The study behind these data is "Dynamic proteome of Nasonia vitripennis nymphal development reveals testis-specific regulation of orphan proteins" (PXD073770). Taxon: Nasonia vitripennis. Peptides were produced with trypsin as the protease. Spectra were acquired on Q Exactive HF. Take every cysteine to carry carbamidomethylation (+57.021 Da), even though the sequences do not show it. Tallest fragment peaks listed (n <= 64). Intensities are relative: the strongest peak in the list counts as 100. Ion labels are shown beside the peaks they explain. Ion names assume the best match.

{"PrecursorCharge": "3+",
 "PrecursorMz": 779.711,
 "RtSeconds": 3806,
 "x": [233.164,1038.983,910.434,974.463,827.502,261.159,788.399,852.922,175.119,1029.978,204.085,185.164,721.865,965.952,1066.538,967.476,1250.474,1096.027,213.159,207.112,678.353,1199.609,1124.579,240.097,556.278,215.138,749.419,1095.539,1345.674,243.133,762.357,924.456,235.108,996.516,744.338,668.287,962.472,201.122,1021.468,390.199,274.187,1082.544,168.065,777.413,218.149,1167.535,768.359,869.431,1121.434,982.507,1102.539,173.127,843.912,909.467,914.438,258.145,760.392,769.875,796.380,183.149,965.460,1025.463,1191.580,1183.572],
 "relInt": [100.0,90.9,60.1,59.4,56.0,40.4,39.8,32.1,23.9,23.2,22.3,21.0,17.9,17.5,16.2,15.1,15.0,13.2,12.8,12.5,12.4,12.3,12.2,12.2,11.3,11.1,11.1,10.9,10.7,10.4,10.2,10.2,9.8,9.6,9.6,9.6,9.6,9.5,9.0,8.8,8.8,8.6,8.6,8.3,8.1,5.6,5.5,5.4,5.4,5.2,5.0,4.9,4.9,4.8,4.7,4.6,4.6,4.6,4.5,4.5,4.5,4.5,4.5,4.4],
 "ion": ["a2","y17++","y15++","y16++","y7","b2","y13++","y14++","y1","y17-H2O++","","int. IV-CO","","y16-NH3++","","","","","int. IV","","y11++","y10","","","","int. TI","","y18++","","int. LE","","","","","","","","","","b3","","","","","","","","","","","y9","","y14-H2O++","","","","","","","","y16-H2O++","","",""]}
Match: FLEQDEGYRPCDPTIIVER
Conf.: very strong
Modified residues: only the fixed ones
Chemical formula: C102H157N27O34S
Calculated monoisotopic mass: 2336.1107 Da
Cleavages seen: 11 of 18
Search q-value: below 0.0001
Observed mass: 2336.111 Da
Order not fixed by the main ion series: G7-Y8, C11-D12, P13-E18